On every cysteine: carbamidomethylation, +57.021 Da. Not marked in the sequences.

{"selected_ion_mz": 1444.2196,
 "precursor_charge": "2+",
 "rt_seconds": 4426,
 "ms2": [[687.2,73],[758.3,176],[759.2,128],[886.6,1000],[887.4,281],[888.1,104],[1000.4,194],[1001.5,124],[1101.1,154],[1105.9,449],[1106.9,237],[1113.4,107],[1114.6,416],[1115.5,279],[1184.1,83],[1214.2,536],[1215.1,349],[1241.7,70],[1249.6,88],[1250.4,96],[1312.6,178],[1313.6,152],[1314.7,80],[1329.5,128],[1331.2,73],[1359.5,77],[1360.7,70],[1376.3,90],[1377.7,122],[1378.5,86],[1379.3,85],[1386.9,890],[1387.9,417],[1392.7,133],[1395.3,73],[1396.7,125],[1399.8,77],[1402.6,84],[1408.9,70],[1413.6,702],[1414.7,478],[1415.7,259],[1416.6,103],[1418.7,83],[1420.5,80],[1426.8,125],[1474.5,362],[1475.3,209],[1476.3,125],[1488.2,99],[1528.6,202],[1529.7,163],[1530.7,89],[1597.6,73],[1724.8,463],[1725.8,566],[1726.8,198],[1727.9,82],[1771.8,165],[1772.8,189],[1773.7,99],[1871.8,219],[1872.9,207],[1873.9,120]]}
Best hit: DNCAPESIEFPVSEAQILEARPLSSK - 90%
Monoisotopic mass: 2886.4069 Da; Backbone bonds with an ion: 14 of 25; Neutral mass: 2886.425 Da
Ion assignments:
m/z 758.3: y7
m/z 887.4: y8
m/z 1000.4: y9
m/z 1001.5: y9+i
m/z 1101.1: y20(2+)
m/z 1113.4: y10
m/z 1214.2: y22(2+)
m/z 1241.7: y11
m/z 1249.6: y23(2+)
m/z 1312.6: y12
m/z 1313.6: y12+i
m/z 1329.5: y24(2+)
m/z 1359.5: b12
m/z 1377.7: y25-H2O(2+)
m/z 1386.9: y25(2+)
m/z 1528.6: y14
m/z 1529.7: y14+i
m/z 1724.8: y16
m/z 1725.8: y16+i
m/z 1871.8: y17
m/z 1872.9: y17+i

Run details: The protease here was trypsin. Dissociation method: CID. Low-resolution MS/MS; allow 0.5 m/z on fragment masses.